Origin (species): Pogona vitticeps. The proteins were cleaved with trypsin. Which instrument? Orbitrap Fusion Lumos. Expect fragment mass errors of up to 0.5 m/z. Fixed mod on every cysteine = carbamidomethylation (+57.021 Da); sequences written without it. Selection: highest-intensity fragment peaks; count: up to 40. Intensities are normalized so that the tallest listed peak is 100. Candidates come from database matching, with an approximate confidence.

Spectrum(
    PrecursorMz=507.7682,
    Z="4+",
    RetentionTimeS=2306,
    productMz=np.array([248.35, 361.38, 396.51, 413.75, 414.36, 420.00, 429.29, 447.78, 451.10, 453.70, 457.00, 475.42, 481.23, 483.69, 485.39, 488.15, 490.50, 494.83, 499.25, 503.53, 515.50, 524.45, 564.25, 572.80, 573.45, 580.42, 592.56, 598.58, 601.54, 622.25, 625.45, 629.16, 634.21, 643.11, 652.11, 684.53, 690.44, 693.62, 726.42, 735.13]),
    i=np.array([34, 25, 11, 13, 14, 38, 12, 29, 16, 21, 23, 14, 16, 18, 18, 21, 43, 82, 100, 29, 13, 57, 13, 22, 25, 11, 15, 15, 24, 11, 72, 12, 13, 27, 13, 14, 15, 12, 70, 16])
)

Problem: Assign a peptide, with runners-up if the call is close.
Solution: KVEKITSEGGDGTTTYITK 0.99

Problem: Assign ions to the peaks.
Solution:
y5 625.45
y6 726.42
y4 524.45
y2 248.35
parent-H2O^4+ 503.53
b13-H2O^2+ 643.11
y3 361.38
b12^2+ 601.54
b4 485.39
b5 598.58
b12-H2O^2+ 592.56
y7^2+ 414.36
b10^2+ 515.50
b13^2+ 652.11
b14-H2O^2+ 693.62

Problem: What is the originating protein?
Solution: Neurofilament medium polypeptide (NEFM, A0A6J0SBA8), residues 878 to 896.

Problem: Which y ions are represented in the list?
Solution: y2, y3, y4, y5, y6 and y7.

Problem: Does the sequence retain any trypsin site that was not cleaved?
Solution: No cut occurred after K1 and K4, so the count is 2.

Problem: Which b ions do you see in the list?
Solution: b4, b5, b10, b12 and b13.